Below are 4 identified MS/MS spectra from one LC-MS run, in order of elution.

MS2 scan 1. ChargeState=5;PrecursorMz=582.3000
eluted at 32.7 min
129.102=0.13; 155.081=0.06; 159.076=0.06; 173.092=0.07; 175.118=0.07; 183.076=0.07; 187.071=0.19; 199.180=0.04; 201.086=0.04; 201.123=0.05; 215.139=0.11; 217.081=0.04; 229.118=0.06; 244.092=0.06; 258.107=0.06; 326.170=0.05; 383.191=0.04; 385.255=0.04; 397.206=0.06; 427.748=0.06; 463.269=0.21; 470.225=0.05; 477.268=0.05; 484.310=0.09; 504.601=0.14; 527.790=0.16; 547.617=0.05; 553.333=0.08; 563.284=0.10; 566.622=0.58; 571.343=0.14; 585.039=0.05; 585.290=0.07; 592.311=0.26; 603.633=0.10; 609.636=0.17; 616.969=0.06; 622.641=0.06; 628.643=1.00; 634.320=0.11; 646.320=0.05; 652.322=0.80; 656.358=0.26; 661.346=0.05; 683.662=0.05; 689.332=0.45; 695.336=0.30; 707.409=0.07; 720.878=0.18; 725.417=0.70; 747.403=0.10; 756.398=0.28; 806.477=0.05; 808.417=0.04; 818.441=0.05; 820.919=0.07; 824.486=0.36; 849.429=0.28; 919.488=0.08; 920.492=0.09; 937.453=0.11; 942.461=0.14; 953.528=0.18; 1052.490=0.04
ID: KLLESPGVEAGEGEAEKEEAGAQGRPLR, probability 99%
Calculated monoisotopic mass: 2906.4734 Da; Error: -3.4 ppm; Organism: Homo sapiens; Measured neutral mass: 2906.464 Da
Peak annotations: 628.643 y18^3 | 652.322 y19^3 | 725.417 b7 | 566.622 y16^3 | 824.486 b8 | 695.336 y20^3 | 756.398 y14^2 | 849.429 y16^2 | 592.311 y11^2 | 656.358 y12^2 | 463.269 y9^2 | 187.071 int. GE | 720.878 y13^2 | 953.528 b9 | 609.636 y17^3 | 527.790 y10^2 | 504.601 y14^3 | 942.461 y18^2 | 571.343 b5 | 484.310 b4 | 553.333 b5-H2O | 707.409 b7-H2O | 173.092 int. EA-CO | 175.118 y1 | 820.919 y15^2 | 183.076 int. EA-H2O | 258.107 int. EAG | 155.081 int. PG | 244.092 int. GEG | 427.748 y8^2 | 229.118 int. VE | 159.076 int. GE-CO | 477.268 b9^2 | 806.477 b8-H2O | 547.617 y15^3 | 201.123 int. VE-CO | 383.191 int. PGVE | 201.086 int. EA | 385.255 y3 | 217.081 int. ES

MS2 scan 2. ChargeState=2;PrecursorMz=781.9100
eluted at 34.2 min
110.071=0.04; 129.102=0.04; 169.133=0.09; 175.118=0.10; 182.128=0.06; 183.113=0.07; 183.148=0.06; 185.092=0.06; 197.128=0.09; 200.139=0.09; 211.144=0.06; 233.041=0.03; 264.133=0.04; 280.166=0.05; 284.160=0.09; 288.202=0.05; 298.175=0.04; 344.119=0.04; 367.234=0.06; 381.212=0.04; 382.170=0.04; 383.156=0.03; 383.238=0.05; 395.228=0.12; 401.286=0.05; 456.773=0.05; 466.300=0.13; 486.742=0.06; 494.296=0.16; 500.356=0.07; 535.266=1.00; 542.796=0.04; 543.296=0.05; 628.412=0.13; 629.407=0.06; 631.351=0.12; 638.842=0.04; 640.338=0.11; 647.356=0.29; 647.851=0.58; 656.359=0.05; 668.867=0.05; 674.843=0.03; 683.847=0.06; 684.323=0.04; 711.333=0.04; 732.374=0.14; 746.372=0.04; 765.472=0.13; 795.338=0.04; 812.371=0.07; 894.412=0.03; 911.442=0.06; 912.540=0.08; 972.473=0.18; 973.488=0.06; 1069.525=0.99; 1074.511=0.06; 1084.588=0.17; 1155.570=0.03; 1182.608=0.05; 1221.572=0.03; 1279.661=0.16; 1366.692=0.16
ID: VPSPLPPEDAGTGGLR, probability 99%
Calculated monoisotopic mass: 1561.8100 Da; Error: -2.9 ppm; Organism: Homo sapiens; Measured neutral mass: 1561.805 Da
Peak annotations: 535.266 y11^2 | 1069.525 y11 | 972.473 y10 | 494.296 b5 | 1279.661 y13 | 1366.692 y14 | 732.374 y15^2 | 466.300 a5 | 395.228 int. PSPL | 631.351 y7 | 640.338 y13^2 | 175.118 y1 | 197.128 b2 | 284.160 b3 | 169.133 a2 | 486.742 y10^2 | 185.092 int. PS | 683.847 y14^2 | 183.148 int. PL-CO | 211.144 int. PL | 280.166 int. SPL-H2O | 1182.608 y12 | 288.202 y2 | 381.212 b4 | 298.175 int. SPL | 746.372 y8 | 674.843 y14-H2O^2

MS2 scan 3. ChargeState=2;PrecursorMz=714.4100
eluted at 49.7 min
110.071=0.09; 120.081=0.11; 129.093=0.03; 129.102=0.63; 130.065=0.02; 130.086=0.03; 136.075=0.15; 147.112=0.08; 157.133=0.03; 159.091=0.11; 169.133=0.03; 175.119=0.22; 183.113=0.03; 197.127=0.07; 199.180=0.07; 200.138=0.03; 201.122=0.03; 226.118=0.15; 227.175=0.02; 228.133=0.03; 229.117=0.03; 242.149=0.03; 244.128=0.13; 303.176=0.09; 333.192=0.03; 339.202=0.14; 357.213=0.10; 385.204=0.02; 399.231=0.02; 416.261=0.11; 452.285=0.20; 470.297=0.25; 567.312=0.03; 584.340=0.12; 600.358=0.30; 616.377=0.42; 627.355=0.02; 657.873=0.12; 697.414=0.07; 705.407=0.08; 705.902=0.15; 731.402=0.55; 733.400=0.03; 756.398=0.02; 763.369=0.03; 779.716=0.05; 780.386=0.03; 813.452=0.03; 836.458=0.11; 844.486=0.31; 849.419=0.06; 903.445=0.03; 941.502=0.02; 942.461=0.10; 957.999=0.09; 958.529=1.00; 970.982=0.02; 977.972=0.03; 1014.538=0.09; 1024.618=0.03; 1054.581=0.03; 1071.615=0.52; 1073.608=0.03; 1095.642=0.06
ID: LDKLNIDSIIQR, probability 99%
Calculated monoisotopic mass: 1426.8144 Da; Error: -6.3 ppm; Organism: Homo sapiens; Measured neutral mass: 1426.805 Da
Peak annotations: 958.529 y8 | 731.402 y6 | 1071.615 y9 | 616.377 y5 | 844.486 y7 | 600.358 y10^2 | 470.297 b4 | 175.119 y1 | 452.285 b4-H2O | 705.902 p-NH3^2 | 339.202 b3-H2O | 244.128 int. DK | 584.340 b5 | 657.873 y11^2 | 416.261 y3 | 357.213 b3 | 303.176 y2 | 705.407 p-H2O^2 | 199.180 int. II-CO | 229.117 b2 | 242.149 int. IQ | 201.122 a2 | 567.312 b5-NH3 | 228.133 int. LN | 200.138 int. LN-CO | 1054.581 y9-NH3 | 399.231 y3-NH3 | 227.175 int. II | 941.502 y8-NH3 | 627.355 b11^2

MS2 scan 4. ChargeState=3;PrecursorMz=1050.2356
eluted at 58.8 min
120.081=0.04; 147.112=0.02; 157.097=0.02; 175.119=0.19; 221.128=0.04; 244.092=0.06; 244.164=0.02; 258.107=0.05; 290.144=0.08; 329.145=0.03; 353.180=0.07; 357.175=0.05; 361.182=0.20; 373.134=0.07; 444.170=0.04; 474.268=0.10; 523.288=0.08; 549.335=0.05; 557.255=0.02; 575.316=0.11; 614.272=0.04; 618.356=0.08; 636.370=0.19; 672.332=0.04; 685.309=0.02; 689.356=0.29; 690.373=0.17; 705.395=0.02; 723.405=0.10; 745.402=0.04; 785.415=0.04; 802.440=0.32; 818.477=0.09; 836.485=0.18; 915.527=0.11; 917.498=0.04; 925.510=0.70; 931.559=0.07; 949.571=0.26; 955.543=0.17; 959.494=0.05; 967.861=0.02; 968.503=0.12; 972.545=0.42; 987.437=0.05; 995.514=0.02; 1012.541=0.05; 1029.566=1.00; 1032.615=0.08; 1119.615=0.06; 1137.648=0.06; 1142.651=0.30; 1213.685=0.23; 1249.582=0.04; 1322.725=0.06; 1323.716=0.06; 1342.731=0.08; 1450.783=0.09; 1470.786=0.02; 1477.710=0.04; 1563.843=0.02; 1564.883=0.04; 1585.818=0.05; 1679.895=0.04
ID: SPPAGLLSLLTSGQGALDQEALGGLLNTLADR, probability 99%
Calculated monoisotopic mass: 3147.6776 Da; Error: +2.4 ppm; Organism: Homo sapiens; Measured neutral mass: 3147.685 Da
Peak annotations: 1029.566 y10 | 972.545 y9 | 802.440 y7 | 1142.651 y11 | 689.356 y6 | 949.571 b10 | 1213.685 y12 | 361.182 y3 | 636.370 b7 | 175.119 y1 | 836.485 b9 | 575.316 y5 | 915.527 y8 | 474.268 y4 | 723.405 b8 | 1450.783 b16 | 818.477 b9-H2O | 290.144 y2 | 1342.731 y13 | 523.288 b6 | 618.356 b7-H2O | 1032.615 b11-H2O | 353.180 b4 | 931.559 b10-H2O | 373.134 int. DQE | 1137.648 b12 | 244.092 int. DQ | 1322.725 b14 | 357.175 int. LDQ | 1012.541 y10-NH3 | 549.335 int. PPAGLL | 258.107 int. QE | 1585.818 y15 | 672.332 y6-NH3 | 444.170 int. DQEA | 785.415 y7-NH3 | 329.145 int. QEA | 157.097 a2 | 705.395 b8-H2O | 1470.786 y14

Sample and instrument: Organism: Homo sapiens. Frag. method: HCD.